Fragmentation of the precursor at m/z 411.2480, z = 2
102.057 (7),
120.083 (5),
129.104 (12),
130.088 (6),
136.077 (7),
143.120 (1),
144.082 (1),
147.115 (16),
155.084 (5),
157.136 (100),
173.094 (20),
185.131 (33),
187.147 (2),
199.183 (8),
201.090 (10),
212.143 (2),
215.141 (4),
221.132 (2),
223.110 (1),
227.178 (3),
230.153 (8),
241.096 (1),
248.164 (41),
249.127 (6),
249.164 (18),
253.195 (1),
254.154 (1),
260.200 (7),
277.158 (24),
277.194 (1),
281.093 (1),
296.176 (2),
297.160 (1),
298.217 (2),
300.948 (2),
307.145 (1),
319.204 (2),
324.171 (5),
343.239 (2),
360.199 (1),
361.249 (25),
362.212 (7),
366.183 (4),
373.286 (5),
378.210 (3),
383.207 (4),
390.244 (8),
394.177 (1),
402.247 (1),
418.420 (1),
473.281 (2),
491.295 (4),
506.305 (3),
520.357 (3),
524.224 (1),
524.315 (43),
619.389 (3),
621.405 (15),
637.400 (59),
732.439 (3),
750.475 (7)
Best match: AETFLLK
Assignment confidence: 0.98
Error: +14.6 ppm; Backbone bonds with an ion: 5 of 6; Source protein: Replication restart protein PriA (priA, A0AAW9K0J3); Position in protein: 288-294; Observed mass: 820.481 Da
Peak annotations:
102.06	immonium E
120.08	immonium F
129.10	y1-H2O
130.09	y1-NH3
147.12	y1
173.09	a2
201.09	b2
260.20	y2
373.29	y3
402.25	parent-H2O²⁺
520.36	y4
621.41	y5
732.44	y6-H2O

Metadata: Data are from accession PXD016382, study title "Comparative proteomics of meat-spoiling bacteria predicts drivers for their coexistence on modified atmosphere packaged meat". The sample: material: bacterial cells; medium: meat simulation medium; time: exponential growth phase. Digestion enzyme: trypsin. Instrument used: Q Exactive HF-X. Fragmentation used: HCD.